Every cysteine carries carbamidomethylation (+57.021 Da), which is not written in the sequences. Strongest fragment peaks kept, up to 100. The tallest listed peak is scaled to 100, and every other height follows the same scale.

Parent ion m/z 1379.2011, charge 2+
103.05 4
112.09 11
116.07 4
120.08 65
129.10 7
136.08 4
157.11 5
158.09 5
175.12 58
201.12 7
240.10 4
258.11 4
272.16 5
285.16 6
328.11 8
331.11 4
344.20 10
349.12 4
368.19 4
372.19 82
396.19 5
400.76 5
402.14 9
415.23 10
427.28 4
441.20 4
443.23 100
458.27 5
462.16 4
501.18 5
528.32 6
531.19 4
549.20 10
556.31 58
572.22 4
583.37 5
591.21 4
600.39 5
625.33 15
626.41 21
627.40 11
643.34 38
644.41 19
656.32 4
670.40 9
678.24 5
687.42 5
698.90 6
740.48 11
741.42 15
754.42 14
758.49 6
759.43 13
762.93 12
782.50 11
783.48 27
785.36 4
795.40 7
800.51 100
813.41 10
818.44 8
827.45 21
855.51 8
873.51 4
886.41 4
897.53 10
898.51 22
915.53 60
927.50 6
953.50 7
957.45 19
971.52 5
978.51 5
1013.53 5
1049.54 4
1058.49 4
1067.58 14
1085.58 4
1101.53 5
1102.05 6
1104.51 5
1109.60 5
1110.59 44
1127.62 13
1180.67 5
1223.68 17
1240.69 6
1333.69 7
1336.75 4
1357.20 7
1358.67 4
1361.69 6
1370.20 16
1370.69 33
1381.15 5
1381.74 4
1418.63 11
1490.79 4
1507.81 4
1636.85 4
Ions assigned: {"y1 +R": 175.12, "y5": 600.39, "y6 +S": 687.42, "y7 +L": 800.51, "y8 +D": 915.53, "y10 +PD": 1127.62, "y13++ +GVL": 698.90, "y14++ +Q": 762.93, "y15++ +E": 827.45, "y17++ +AE": 927.50, "b3 +[Gln->pyro-Glu]-QLF": 372.19, "b4 +A": 443.23, "b5 +L": 556.31, "b6 +S": 643.34, "b10": 1104.51, "b13 +EQG": 1418.63, "y1-H2O": 157.11, "y1-NH3": 158.09, "y3-NH3": 427.28, "y7-H2O": 782.50, "y7-NH3": 783.48, "y8-H2O": 897.53, "y8-NH3": 898.51, "y9-NH3": 1013.53, "y10-H2O": 1109.60, "y10-NH3": 1110.59, "y11-NH3": 1223.68, "y14-NH3": 1507.81, "y14-NH3++": 754.42, "y15-NH3": 1636.85, "y15-H2O++": 818.44, "b6-H2O": 625.33, "b7-H2O": 785.36, "b8-H2O": 886.41, "b9-H2O": 957.45, "a3": 344.20, "a4": 415.23, "a5": 528.32, "prec-H2O++": 1370.20, "prec-NH3++": 1370.69, "internal-LS": 201.12, "internal-EQ-H2O": 240.10, "internal-EQ": 258.11, "internal-ALS": 272.16, "internal-QGV": 285.16, "internal-PDD": 328.11, "internal-SCT-H2O": 331.11, "internal-SCT": 349.12, "internal-LPDD": 441.20, "internal-CTAE": 462.16, "immonium R-NH3": 112.09, "immonium F": 120.08}
Sequence: [Gln->pyro-Glu]-QLFALSCTAEEQGVLPDDLSGVIRR (99%)
Modified residues: cyclisation to pyroglutamate on the N-terminus | Matched intensity: 76% | Backbone bonds with an ion: 15 of 24 | From protein: Guanine nucleotide-binding protein G(i) subunit alpha-2 (GNAI2, P04899) | Location: 106-130 | Protein's organism: Homo sapiens

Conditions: Material from Homo sapiens was analysed. Sample conditions: material: peripheral blood mononuclear cells; treatment: inflammatory stimulation; extract: nuclear proteins; method: Q Exactive LC-MS/MS. Protease for the digest: trypsin. Fragmented using HCD.